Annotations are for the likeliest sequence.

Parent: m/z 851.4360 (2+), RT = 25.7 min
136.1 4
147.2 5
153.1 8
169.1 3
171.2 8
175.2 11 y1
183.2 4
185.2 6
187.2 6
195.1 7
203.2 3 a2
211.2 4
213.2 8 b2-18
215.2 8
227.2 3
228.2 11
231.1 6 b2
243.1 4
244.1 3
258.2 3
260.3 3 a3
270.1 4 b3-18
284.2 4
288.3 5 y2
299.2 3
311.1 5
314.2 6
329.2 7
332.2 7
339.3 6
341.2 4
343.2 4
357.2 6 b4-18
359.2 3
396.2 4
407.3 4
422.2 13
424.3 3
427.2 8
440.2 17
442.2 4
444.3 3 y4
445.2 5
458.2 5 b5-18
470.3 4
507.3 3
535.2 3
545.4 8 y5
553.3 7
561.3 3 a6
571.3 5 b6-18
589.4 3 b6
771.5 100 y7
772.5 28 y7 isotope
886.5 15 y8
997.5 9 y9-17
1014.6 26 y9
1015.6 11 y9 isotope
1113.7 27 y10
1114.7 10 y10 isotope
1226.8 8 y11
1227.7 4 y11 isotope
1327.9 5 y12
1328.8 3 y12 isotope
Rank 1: ETGSTLVQDPETGVIR
Chance of being right: 99%
Competing matches: -
Molecular formula: C71H120N20O28
Precursor error: -0.4 ppm
Bond coverage: 11 of 15
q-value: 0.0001
From protein: GDT1 family protein (LOC551441, A0A7M7TFP4)
Position in protein: 176-191
Order taken from the database: E1-T2, G3-S4, P10-E11, G13-V14

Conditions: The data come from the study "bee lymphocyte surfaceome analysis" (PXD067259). The sample was obtained from Apis mellifera. Peptides were generated by digestion with trypsin. Fragment spectra were generated by HCD and measured on Orbitrap Exploris 240. Expect fragment mass errors of up to 0.5 m/z.